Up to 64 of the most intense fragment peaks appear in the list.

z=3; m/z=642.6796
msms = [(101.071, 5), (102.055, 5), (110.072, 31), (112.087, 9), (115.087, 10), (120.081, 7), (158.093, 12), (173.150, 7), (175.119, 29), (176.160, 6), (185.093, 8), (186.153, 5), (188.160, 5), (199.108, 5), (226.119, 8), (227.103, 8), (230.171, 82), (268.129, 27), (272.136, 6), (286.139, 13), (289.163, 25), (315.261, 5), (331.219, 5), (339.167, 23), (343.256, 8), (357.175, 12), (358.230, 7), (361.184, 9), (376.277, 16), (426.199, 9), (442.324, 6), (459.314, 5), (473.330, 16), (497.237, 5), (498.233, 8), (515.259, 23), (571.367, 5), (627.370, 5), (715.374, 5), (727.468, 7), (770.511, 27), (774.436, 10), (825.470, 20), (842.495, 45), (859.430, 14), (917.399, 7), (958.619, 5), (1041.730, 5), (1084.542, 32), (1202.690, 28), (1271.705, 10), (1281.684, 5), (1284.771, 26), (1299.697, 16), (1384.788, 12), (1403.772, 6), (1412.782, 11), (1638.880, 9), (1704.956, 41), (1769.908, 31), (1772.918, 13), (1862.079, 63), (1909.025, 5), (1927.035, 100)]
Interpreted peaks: y1+ +R 175.119 | y3+ +GG 289.163 | y5+ +PE 515.259 | y7+ +SL 715.374 | y9+ +GS 859.430 | y11+ +PQ 1084.542 | b1+ +[TMT6plex]-L 343.256 | b2+ +V 442.324 | b3+ +E 571.367 | b4+ +R 727.468 | b5+ +D 842.495 | y1-NH3+ 158.093 | y3-NH3+ 272.136 | y5-NH3+ 498.233 | b5-NH3+ 825.470 | a1+ 315.261 | Imm-Q 101.071 | Imm-E 102.055 | Imm-R-NH3 112.087 | intact tag 230.171
Sequences that fit: {"[TMT6plex]-LVERDPQGSSLPEGGR": "high"}
Modified residues: a TMT 6/10/11-plex tag on the N-terminus
Precursor error: +0.0 ppm
Bonds covered: 10 of 15
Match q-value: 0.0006
Source protein: Zinc finger and SCAN domain-containing protein 18 (ZSCAN18, Q8TBC5)
Position in protein: 268-283
Taxon: Homo sapiens
Precursor neutral mass: 1925.017 Da
Stretches of unproven order: P6-Q7, G8-S9, S10-L11, P12-E13

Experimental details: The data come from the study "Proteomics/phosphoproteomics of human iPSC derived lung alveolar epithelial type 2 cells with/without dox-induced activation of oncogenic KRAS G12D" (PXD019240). Organism of origin: Homo sapiens. Digestion protease: trypsin. The instrument in this experiment was Q Exactive HF-X. These are deconvoluted peaks, so an ion of higher charge, the precursor included, can appear at its 1+ m/z.